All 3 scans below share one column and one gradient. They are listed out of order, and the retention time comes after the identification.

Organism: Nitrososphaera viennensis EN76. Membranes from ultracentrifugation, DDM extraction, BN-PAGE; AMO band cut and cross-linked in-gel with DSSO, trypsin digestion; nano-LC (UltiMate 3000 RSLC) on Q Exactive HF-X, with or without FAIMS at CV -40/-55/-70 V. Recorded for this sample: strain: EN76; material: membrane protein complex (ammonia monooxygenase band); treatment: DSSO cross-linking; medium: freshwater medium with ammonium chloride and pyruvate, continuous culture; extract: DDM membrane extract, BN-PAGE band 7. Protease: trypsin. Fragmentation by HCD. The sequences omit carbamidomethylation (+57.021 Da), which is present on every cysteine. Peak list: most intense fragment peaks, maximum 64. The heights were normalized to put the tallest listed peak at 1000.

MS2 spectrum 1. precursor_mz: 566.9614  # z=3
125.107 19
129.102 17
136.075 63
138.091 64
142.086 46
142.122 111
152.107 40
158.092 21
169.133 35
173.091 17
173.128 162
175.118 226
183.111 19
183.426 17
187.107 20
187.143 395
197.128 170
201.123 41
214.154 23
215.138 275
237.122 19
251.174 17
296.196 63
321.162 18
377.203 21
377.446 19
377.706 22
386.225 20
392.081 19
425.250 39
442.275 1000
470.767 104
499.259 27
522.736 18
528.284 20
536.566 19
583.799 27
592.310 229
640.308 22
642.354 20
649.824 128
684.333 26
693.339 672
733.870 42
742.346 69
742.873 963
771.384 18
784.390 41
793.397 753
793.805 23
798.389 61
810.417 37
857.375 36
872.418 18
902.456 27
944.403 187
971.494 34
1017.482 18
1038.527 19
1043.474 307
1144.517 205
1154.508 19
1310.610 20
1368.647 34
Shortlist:
1) ITVSDQDLNRDPAVR | 99%
Labelled peaks:
125.107 19 ?
129.102 17 ?
136.075 63 ?
138.091 64 ?
142.086 46 ?
142.122 111 ?
152.107 40 ?
158.092 21 y1-NH3
169.133 35 ?
173.091 17 ?
173.128 162 internal-TV-CO
175.118 226 y1
183.111 19 internal-TV-H2O
183.426 17 ?
187.107 20 internal-VS
187.143 395 a2
197.128 170 b2-H2O
201.123 41 internal-TV
214.154 23 ?
215.138 275 b2
237.122 19 ?
251.174 17 ?
296.196 63 b3-H2O
321.162 18 ?
377.203 21 ?
377.446 19 ?
377.706 22 ?
386.225 20 ?
392.081 19 ?
425.250 39 y4-NH3
442.275 1000 y4
470.767 104 y8++
499.259 27 internal-DLNR
522.736 18 ?
528.284 20 y9++
536.566 19 ?
583.799 27 y10-NH3++
592.310 229 y10++
640.308 22 ?
642.354 20 ?
649.824 128 y11++
684.333 26 y12-H2O++
693.339 672 y12++
733.870 42 y13-H2O++
742.346 69 ?
742.873 963 y13++
771.384 18 ?
784.390 41 y14-H2O++
793.397 753 y14++
793.805 23 ?
798.389 61 ?
810.417 37 y7-NH3
857.375 36 ?
872.418 18 ?
902.456 27 ?
944.403 187 ?
971.494 34 ?
1017.482 18 ?
1038.527 19 y9-NH3
1043.474 307 ?
1144.517 205 ?
1154.508 19 ?
1310.610 20 ?
1368.647 34 y12-NH3
Elution time: 42.0 minutes

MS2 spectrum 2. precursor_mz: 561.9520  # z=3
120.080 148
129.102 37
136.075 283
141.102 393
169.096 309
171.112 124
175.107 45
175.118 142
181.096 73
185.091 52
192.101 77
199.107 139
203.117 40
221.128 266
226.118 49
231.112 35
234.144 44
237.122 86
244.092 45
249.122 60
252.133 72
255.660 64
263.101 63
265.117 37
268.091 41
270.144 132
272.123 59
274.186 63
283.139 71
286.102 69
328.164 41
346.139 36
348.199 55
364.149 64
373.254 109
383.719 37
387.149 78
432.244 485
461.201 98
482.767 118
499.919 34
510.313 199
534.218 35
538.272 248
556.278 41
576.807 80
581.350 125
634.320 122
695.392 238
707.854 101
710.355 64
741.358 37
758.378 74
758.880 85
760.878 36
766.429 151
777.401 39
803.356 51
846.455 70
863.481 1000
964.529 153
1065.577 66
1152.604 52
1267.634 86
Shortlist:
1) APTFDSTTPANAHVVR | 99%
Labelled peaks:
120.080 148 imm(F)
129.102 37 ?
136.075 283 ?
141.102 393 a2
169.096 309 b2
171.112 124 internal-PT-CO
175.107 45 ?
175.118 142 y1
181.096 73 internal-PT-H2O
185.091 52 ?
192.101 77 ?
199.107 139 internal-PT
203.117 40 ?
221.128 266 internal-TF-CO
226.118 49 ?
231.112 35 internal-TF-H2O
234.144 44 ?
237.122 86 ?
244.092 45 ?
249.122 60 internal-TF
252.133 72 b3-H2O
255.660 64 y4++
263.101 63 internal-FD
265.117 37 ?
268.091 41 ?
270.144 132 b3
272.123 59 ?
274.186 63 y2
283.139 71 internal-PAN
286.102 69 ?
328.164 41 ?
346.139 36 internal-TFD-H2O
348.199 55 y6++
364.149 64 internal-TFD
373.254 109 y3
383.719 37 y7++
387.149 78 ?
432.244 485 y8++
461.201 98 internal-PTFD
482.767 118 y9++
499.919 34 ?
510.313 199 y4
534.218 35 ?
538.272 248 y15+++
556.278 41 prec-NH3+++
576.807 80 y11++
581.350 125 y5
634.320 122 y12++
695.392 238 y6
707.854 101 y13++
710.355 64 ?
741.358 37 ?
758.378 74 y14++
758.880 85 y14++ isotope
760.878 36 ?
766.429 151 y7
777.401 39 ?
803.356 51 b8-H2O
846.455 70 y8-NH3
863.481 1000 y8
964.529 153 y9
1065.577 66 y10
1152.604 52 y11
1267.634 86 y12
Elution time: 38.3 minutes

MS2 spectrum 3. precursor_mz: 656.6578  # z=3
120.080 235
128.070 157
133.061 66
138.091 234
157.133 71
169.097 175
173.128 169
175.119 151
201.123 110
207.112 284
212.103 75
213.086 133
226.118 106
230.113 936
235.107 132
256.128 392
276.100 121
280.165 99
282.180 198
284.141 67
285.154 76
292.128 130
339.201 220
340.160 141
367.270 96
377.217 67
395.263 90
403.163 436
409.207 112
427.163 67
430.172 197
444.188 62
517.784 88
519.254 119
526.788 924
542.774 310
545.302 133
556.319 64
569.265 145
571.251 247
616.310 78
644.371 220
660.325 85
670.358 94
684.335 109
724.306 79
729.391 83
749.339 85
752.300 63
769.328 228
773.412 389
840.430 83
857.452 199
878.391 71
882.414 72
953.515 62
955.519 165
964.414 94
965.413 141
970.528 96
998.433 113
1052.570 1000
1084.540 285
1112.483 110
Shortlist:
1) SFGINPLQIPANM(+15.99)PQNPN | 95%
Labelled peaks:
120.080 235 imm(F)
128.070 157 ?
133.061 66 y1
138.091 234 ?
157.133 71 ?
169.097 175 ?
173.128 169 ?
175.119 151 ?
201.123 110 ?
207.112 284 a2
212.103 75 y2-H2O
213.086 133 y2-NH3
226.118 106 ?
230.113 936 y2
235.107 132 b2
256.128 392 ?
276.100 121 ?
280.165 99 ?
282.180 198 internal-IPA
284.141 67 ?
285.154 76 internal-GIN
292.128 130 b3
339.201 220 internal-PLQ
340.160 141 internal-PQN
367.270 96 ?
377.217 67 ?
395.263 90 ?
403.163 436 ?
409.207 112 ?
427.163 67 ?
430.172 197 internal-PANM(+15.99)
444.188 62 ?
517.784 88 ?
519.254 119 b5
526.788 924 ?
542.774 310 ?
545.302 133 ?
556.319 64 ?
569.265 145 y5
571.251 247 ?
616.310 78 b6
644.371 220 ?
660.325 85 ?
670.358 94 ?
684.335 109 ?
724.306 79 ?
729.391 83 b7
749.339 85 ?
752.300 63 ?
769.328 228 ?
773.412 389 ?
840.430 83 b8-NH3
857.452 199 b8
878.391 71 ?
882.414 72 ?
953.515 62 b9-NH3
955.519 165 ?
964.414 94 ?
965.413 141 ?
970.528 96 b9
998.433 113 y9
1052.570 1000 ?
1084.540 285 ?
1112.483 110 ?
Elution time: 91.1 minutes